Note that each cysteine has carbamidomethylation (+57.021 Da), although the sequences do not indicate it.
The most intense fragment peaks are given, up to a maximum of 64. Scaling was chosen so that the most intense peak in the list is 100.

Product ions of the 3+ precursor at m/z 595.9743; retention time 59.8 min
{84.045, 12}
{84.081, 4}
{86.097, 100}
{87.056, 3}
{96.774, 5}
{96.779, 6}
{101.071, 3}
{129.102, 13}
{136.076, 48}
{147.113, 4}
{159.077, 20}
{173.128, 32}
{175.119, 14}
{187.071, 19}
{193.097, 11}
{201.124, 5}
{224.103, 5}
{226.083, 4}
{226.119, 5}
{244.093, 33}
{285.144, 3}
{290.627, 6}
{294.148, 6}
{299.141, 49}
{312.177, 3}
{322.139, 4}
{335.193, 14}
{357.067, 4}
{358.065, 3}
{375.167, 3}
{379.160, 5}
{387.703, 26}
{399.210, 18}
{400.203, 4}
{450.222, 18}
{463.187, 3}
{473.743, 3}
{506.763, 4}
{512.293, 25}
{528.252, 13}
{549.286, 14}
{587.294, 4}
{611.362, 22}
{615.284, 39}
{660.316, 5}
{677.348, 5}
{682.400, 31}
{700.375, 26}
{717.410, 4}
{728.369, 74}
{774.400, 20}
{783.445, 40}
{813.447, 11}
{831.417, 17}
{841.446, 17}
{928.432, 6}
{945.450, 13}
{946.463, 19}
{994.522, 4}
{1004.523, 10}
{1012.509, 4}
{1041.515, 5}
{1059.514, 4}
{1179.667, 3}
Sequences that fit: {"RENQSLLNGPQVDTSK": 0.99}
Modified residues: none
Elemental formula: C73H124N24O28
Calculated monoisotopic mass: 1784.9017 Da
Mass error: -0.3 ppm
Intensity explained: 58%
Backbone bonds with an ion: 11 of 15
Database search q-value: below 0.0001
Species: Escherichia coli
Measured neutral mass: 1784.901 Da
Peak annotations: 147.113 is y1+, 335.193 is y3+, 450.222 is y4+, 549.286 is y5+, 677.348 is y6+, 774.400 is y7+, 387.703 is y7++, 831.417 is y8+, 945.450 is y9+, 528.252 is b4+, 615.284 is b5+, 728.369 is b6+, 841.446 is b7+, 1012.509 is b9+, 506.763 is b9++, 129.102 is y1-H2O+, 660.316 is y6-NH3+, 928.432 is y9-NH3+, 1041.515 is y10-NH3+, 299.141 is b5-H2O++, 994.522 is b9-H2O+, 587.294 is a5+, 700.375 is a6+, 173.128 is int(SL-CO), 201.124 is int(SL), 226.119 is int(PQ), 84.045 is imm E-H2O, 84.081 is imm K-NH3, 86.097 is imm L/I, 87.056 is imm N, 101.071 is imm Q
Likely interfering peptide: DAGYTAVISHR, charge 2, m/z 595.30; its peaks: 175.119 is y1+, 187.071 is b2+, 244.093 is b3+, 312.177 is y2+, 399.210 is y3+, 512.293 is y4+, 611.362 is y5+, 682.400 is y6+, 783.445 is y7+

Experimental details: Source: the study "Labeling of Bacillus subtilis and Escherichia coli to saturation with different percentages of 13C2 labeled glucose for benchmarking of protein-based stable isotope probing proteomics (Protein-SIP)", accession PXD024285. The study covers Escherichia coli and Bacillus subtilis subsp. subtilis 6051-HGW. Sample conditions: strain: K12; material: cells; medium: M9 minimal medium with glucose; treatment: glucose-2-13C labeling; dose: 0% 13C2 glucose (natural abundance). The protein sample was treated with trypsin for digestion. The peptide ions were fragmented by HCD; the mass spectrometer was Q Exactive Plus.